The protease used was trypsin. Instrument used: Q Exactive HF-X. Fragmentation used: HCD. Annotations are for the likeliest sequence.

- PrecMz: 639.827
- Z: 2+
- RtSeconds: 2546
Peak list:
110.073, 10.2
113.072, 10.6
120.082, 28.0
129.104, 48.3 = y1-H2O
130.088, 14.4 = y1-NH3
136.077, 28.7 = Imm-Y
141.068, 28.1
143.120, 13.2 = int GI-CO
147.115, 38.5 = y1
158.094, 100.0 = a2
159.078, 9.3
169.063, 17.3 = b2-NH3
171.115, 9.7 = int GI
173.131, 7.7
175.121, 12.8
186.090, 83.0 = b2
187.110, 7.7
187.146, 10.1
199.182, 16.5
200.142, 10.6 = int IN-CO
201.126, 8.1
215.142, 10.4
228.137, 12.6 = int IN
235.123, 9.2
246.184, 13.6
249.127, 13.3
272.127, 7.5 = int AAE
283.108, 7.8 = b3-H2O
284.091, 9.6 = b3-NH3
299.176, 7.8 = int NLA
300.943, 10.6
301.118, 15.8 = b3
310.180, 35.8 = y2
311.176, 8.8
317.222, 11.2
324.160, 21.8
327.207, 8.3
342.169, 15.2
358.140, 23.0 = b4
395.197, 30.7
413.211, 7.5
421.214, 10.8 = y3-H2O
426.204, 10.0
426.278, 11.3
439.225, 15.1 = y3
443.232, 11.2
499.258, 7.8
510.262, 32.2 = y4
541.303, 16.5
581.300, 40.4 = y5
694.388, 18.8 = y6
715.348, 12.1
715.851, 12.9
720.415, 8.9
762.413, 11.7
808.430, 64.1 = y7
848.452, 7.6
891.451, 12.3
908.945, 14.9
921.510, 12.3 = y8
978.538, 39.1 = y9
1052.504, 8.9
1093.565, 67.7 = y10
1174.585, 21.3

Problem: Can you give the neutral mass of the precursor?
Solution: 1277.639 Da; that is (m/z − 1.00728) times 2.

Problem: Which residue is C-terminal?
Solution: K, lysine.

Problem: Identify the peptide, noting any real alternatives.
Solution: NADGINLAAEYK (99%)

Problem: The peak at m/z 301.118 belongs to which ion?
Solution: The peak at m/z 301.118 belongs to b3, i.e. the first 3 residues (NAD), charge 1+.